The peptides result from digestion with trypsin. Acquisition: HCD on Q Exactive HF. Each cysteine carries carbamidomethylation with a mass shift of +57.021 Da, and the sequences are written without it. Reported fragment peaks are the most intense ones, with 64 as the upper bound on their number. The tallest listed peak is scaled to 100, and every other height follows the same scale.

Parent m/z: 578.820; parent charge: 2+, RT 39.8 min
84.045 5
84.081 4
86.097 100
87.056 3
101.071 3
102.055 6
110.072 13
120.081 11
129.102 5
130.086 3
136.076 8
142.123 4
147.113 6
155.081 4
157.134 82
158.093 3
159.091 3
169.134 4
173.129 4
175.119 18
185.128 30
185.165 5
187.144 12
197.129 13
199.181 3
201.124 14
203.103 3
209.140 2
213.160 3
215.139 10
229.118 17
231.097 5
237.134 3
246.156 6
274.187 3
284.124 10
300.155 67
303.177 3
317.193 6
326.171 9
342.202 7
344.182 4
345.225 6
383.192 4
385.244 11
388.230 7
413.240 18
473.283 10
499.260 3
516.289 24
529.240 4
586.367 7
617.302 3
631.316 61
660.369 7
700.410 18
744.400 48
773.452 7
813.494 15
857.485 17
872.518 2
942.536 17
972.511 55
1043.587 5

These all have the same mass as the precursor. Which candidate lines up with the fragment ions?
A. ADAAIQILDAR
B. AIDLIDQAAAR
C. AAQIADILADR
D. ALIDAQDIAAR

Choice B, AIDLIDQAAAR. Totals of matched b and y ions: 2 for A, 12 for B, 1 for C and 7 for D.

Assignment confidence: 0.99
Labelled peaks: immonium Q-NH3 = 84.05, immonium L/I = 86.10, immonium Q = 101.07, a(2) = 157.13, y(1)-NH3 = 158.09, y(1) = 175.12, b(2) = 185.13, internal ID-CO = 201.12, internal ID = 229.12, y(2) = 246.16, b(3) = 300.16, y(3) = 317.19, internal IDL = 342.20, a(4) = 385.24, y(4) = 388.23, b(4) = 413.24, y(5)-NH3 = 499.26, y(5) = 516.29, y(6) = 631.32, y(7) = 744.40, y(8) = 857.49, y(9) = 972.51
Probable second peptide in the scan: LTELNLQAVR, 2+, precursor 578.84. Ions: b(2) = 215.14, y(2) = 274.19, b(3) = 344.18, y(3) = 345.23, y(4) = 473.28, y(5) = 586.37, y(6) = 700.41, y(7) = 813.49, y(8) = 942.54, y(9) = 1043.59